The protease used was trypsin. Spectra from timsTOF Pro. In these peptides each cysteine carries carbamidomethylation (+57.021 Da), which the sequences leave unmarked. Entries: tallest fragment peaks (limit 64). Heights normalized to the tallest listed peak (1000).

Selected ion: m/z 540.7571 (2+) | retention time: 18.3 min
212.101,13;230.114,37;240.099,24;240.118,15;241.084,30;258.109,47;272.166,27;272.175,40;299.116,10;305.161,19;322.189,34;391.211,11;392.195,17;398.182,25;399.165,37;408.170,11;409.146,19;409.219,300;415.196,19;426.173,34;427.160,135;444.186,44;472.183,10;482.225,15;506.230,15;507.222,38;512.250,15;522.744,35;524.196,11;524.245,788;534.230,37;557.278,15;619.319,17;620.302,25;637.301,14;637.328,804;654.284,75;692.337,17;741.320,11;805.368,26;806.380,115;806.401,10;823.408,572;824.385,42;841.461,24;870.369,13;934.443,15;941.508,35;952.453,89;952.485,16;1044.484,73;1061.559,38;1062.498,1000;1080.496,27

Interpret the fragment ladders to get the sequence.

From precursor m/z 540.7571 and charge 2+, the neutral mass comes to 1079.500 Da.

Reading from the C-terminal end, the y series starts at water plus a proton (19.018):
y2 322.189: +303.171 = a mass that would fit F + R
y3 409.219: +87.030 = S
y4 524.245: +115.026 = D
y5 637.328: +113.083 = L/I
y6 823.408: +186.080 = W
y7 952.453: +129.045 = E
MH+ minus the last y ion: 128.05 = Q

b fragments, read from the N-terminus, starting with one proton (1.007):
b2 258.109: +257.102 = a mass that would fit A + W, or C(+57.02) + P, or E + Q
b3 444.186: +186.077 = W
b4 557.278: +113.092 = L/I

The steps fix QEWLDS[303.171 Da], where a mass stands for residues that they leave open. Any L could be I.

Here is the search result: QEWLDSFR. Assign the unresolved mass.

303.171 = FR (calculated 303.170)
Peptide mass: 1079.504 Da (calculated).

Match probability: 0.99
Fragment matches: y5 at 637.328; y4 at 524.245; y6 at 823.408; y3 at 409.219; b3-NH3 at 427.160; y6-NH3 at 806.380; y7 at 952.453; b5-H2O at 654.284; b2 at 258.109; b3 at 444.186; y4-NH3 at 507.222; a2 at 230.114; y2 at 322.189; b3-H2O at 426.173; b2-NH3 at 241.084; y5-NH3 at 620.302; b2-H2O at 240.099; y2-NH3 at 305.161; int(WLD) at 415.196; y3-NH3 at 392.195; y5-H2O at 619.319; b4 at 557.278; y4-H2O at 506.230; y7-H2O at 934.443; y3-H2O at 391.211; b6-H2O at 741.320